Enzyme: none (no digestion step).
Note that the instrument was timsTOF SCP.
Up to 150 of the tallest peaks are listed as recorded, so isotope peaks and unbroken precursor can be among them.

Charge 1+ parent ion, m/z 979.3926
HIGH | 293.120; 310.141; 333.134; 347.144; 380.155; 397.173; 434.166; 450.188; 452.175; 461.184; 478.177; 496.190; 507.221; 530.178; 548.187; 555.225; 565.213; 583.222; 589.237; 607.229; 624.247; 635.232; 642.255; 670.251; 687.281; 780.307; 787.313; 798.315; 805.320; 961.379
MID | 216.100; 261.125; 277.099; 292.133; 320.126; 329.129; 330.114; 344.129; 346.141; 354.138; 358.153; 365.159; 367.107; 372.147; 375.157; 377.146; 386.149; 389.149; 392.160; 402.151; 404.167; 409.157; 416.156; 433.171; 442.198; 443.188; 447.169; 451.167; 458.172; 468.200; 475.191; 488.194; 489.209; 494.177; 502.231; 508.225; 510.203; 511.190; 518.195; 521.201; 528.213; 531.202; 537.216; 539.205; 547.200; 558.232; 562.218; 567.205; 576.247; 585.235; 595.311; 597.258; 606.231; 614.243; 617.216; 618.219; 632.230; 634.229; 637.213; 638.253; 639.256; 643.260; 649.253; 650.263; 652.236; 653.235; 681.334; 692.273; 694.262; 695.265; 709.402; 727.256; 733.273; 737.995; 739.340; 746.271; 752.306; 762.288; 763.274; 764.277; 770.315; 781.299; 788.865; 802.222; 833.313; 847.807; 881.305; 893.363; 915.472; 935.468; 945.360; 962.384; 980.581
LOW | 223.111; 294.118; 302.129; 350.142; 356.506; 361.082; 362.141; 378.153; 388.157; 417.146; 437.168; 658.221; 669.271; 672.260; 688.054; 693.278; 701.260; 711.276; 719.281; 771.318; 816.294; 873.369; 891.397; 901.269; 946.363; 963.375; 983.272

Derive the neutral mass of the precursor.
978.385 Da, the result of (m/z minus 1.00728) times 1.

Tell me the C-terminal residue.
The residue is tyrosine (Y).

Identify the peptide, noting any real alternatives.
SSYGGMSQY, probability 0.99

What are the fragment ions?
216.100: internal-SQ; 292.133: y2-H2O; 310.141: y2; 329.129: internal-MSQ-H2O; 347.144: internal-MSQ; 377.146: b4-H2O; 397.173: y3; 404.167: internal-GMSQ; 409.157: internal-YGGM; 434.166: b5-H2O; 452.175: b5; 510.203: y4-H2O; 511.190: y4-NH3; 528.213: y4; 555.225: a6; 565.213: b6-H2O; 583.222: b6; 585.235: y5; 624.247: y6-H2O; 642.255: y6; 643.260: y6 isotope; 652.236: b7-H2O; 670.251: b7; 770.315: a8; 771.318: a8 isotope; 780.307: b8-H2O; 781.299: b8-H2O isotope; 787.313: y7-H2O; 798.315: b8; 805.320: y7; 961.379: precursor-H2O; 962.384: precursor-H2O isotope; 963.375: precursor-H2O 2nd isotope

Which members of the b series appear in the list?
b5, b6, b7 and b8.